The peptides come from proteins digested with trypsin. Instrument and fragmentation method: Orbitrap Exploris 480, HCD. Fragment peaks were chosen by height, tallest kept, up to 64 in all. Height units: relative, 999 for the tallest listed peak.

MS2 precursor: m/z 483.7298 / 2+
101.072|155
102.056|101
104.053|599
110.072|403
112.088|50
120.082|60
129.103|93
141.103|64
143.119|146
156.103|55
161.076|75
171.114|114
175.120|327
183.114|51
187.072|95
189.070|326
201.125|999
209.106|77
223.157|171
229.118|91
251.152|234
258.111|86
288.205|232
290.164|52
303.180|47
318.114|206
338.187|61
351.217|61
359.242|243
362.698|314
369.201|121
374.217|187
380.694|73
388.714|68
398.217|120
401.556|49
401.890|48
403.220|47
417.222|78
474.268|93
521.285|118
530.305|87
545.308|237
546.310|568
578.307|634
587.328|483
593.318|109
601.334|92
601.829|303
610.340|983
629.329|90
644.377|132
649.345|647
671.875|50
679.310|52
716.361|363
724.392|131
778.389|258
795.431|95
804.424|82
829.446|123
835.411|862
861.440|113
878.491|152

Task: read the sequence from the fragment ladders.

The 2+ precursor at m/z 483.7298 corresponds to a neutral mass of 965.445 Da.

Take water plus a proton (19.018) as the start and read the y series from the C-terminus:
y1 175.120: +156.102 = R
y2 303.180: +128.060 = Q
y3 374.217: +71.037 = A
y4 521.285: +147.068 = F
y5 578.307: +57.022 = G
y6 649.345: +71.038 = A
y7 778.389: +129.044 = E
y8 835.411: +57.022 = G
Mass difference, last y ion to MH+: 131.04 = M

The b series goes from the N-terminus, and its starting value is a proton (1.007):
b2 189.070: +188.063 = maybe G + M, or S + T; order not shown
b3 318.114: +129.044 = E

MGEAGFAQR matches; calculated mass 965.439 Da.

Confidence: 99%
Annotated peaks: imm. Q (101.07), imm. E (102.06), imm. M (104.05), imm. R-NH3 (112.09), imm. F (120.08), a2 (161.08), y1 (175.12), b2 (189.07), int(GEA) (258.11), y2 (303.18), b3 (318.11), y3 (374.22), y7-H2O^2+ (380.69), y4 (521.29), y5 (578.31), y6 (649.35), y7 (778.39), y8 (835.41)
Likely also present: DIQGRPHVADLAR, 3+, precursor 483.27. Ions: b2 (229.12), y3 (359.24), y4 (474.27), y5 (545.31), y6 (644.38), y8 (878.49)